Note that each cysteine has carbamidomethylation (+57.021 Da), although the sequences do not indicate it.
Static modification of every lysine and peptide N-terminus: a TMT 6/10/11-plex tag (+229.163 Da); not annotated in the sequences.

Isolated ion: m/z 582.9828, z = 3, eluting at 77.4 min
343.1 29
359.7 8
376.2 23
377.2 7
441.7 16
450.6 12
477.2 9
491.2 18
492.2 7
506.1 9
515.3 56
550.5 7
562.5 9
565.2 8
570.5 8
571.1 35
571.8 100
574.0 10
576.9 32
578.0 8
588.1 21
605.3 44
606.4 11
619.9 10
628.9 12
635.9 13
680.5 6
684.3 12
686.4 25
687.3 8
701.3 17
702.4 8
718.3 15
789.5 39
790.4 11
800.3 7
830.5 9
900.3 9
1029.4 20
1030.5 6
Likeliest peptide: LPPM(ox)SEELNDK
Probability: 0.99
Molecular formula: C70[13C]8H129N15[15N]2O25S | Calculated monoisotopic mass: 1745.9275 Da | Intensity explained: 69% | Bonds covered: 7 of 10 | Neutral mass: 1745.927 Da | Order not shown by the fragments: P2-M4, S5-E6
Explained peaks: 343.1 [b1]; 359.7 [y4 2+]; 376.2 [y1]; 441.7 [b6-H2O 2+]; 450.6 [b6 2+]; 491.2 [y2]; 492.2 [y2 iso1]; 515.3 [b7 2+]; 571.8 [b8 2+]; 576.9 [precursor-H2O 3+]; 605.3 [y3]; 606.4 [y3 iso1]; 619.9 [b9-H2O 2+]; 628.9 [b9 2+]; 684.3 [b4]; 686.4 [b10 2+]; 701.3 [y4-NH3]; 702.4 [y4-NH3 iso1]; 718.3 [y4]; 900.3 [b6]; 1029.4 [b7]; 1030.5 [b7 iso1]

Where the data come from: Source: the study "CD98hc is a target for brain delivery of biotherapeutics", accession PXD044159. The biological source of the sample is Homo sapiens. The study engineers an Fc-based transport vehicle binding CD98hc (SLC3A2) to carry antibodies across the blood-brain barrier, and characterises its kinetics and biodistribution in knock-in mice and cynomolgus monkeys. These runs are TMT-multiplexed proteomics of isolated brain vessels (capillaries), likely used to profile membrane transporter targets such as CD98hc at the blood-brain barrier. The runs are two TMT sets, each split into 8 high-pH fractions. Enzymatic digestion was performed using trypsin. Fragmentation: CID; instrument: Orbitrap Fusion. The fragment scans are low resolution (about ±0.5 m/z).